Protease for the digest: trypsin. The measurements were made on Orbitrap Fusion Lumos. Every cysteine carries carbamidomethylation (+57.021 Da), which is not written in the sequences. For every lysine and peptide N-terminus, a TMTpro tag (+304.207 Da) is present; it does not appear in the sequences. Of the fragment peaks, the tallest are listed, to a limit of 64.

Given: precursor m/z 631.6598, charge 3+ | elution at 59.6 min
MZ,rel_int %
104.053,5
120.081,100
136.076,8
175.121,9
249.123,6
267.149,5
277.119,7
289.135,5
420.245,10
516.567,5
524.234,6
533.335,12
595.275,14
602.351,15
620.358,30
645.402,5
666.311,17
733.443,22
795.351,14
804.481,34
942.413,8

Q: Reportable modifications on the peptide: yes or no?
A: No reportable modification.

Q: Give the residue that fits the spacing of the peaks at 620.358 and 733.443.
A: Peak-to-peak difference 113.085; matches leucine or isoleucine (L/I), residue mass 113.084.

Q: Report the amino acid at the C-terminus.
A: R, that is, arginine.

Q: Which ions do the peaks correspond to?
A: {"175.121": "y1 +R", "524.234": "y4 +SMM", "595.275": "y5 +A", "666.311": "y6 +A", "795.351": "y7 +E", "942.413": "y8 +F", "420.245": "b1 +D", "533.335": "b2 +I", "620.358": "b3 +S", "733.443": "b4 +L", "804.481": "b5 +A", "289.135": "y2-17", "602.351": "b3-18", "249.123": "internal-FE-28", "277.119": "internal-FE", "104.053": "M immonium", "120.081": "F immonium"}

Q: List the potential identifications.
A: DISLAFFEAASMMR
Reliability: high, 99%

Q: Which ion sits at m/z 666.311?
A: Ion y6 is the peak at m/z 666.311: the last 6 residues (AASMMR), charge 1+.